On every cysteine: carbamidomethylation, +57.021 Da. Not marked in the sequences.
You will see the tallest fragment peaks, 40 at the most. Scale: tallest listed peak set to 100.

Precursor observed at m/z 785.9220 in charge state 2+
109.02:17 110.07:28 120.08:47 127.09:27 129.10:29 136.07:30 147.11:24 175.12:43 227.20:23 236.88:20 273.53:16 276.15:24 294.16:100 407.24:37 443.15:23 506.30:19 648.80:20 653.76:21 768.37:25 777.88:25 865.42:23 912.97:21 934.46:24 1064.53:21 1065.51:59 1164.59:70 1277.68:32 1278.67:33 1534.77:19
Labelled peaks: 294.16 b3 | 1164.59 y10 | 175.12 y1 | 407.24 b4 | 1278.67 y11 M+1 | 1277.68 y11 | 136.07 Imm-Y | 129.10 a2 | 110.07 Imm-H | 276.15 b3-H2O | 865.42 y7 | 506.30 b5
Proposed sequence: GVHIVTVNDYLANR
Confidence in the match: 90%
Mods: none | Molecular formula: C69H111N21O21 | Calculated monoisotopic mass: 1569.8263 Da | Precursor mass error: +2.0 ppm | Matched intensity: 52% | Precursor neutral mass: 1569.829 Da

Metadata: The sample is from Craspedostauros australis. Proteomic characterization of frustule associated components (FACs) from the fouling diatom Craspedostauros australis, to identify the polypeptide (caFAP1) that forms the cell wall coating. Anion-exchange purified FACs were analysed as gel bands, and the whole urea/DTT cell wall extract was analysed in gel pieces. Digestion was done with trypsin. Which instrument? Q Exactive HF.